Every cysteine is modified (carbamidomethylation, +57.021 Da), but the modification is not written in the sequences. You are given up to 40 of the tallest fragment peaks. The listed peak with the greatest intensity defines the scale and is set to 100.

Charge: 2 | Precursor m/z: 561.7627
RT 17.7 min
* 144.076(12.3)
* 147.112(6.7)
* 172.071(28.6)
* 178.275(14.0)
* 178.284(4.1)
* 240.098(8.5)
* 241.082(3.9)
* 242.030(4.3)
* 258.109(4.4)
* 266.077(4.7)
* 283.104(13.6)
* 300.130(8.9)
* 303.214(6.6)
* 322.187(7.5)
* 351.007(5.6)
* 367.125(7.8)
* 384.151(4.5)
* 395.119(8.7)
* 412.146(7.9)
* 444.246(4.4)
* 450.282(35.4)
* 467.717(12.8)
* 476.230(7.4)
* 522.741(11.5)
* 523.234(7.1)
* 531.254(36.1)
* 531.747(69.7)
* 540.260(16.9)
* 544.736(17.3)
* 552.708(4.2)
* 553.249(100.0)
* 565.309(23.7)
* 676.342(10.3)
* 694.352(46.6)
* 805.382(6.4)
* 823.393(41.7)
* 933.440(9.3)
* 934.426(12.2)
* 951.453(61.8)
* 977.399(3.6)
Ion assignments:
147.112	y1 +K
303.214	y2 +R
450.282	y3 +F
565.309	y4 +D
694.352	y5 +E
823.393	y6 +E
951.453	y7 +Q
476.230	y7^2+
172.071	b1 +[+43.0058]-Q
300.130	b2 +Q
676.342	y5-H2O
805.382	y6-H2O
933.440	y7-H2O
934.426	y7-NH3
467.717	y7-NH3^2+
283.104	b2-NH3
412.146	b3-NH3
144.076	a1
553.249	prec-NH3^2+
240.098	int(QE-H2O)
258.109	int(QE)
What it could be:
1. [+43.0058]-QQEEDFRK | 0.80
2. something else | 0.20

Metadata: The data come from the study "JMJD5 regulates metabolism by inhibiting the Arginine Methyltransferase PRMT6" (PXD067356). Species listed for the study: Homo sapiens and Mus musculus. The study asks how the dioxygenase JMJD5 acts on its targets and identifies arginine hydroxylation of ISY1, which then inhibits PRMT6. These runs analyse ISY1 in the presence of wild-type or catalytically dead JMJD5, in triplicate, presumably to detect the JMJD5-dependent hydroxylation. The proteins had been digested by trypsin. Recorded with HCD fragmentation (instrument: Orbitrap Fusion Lumos).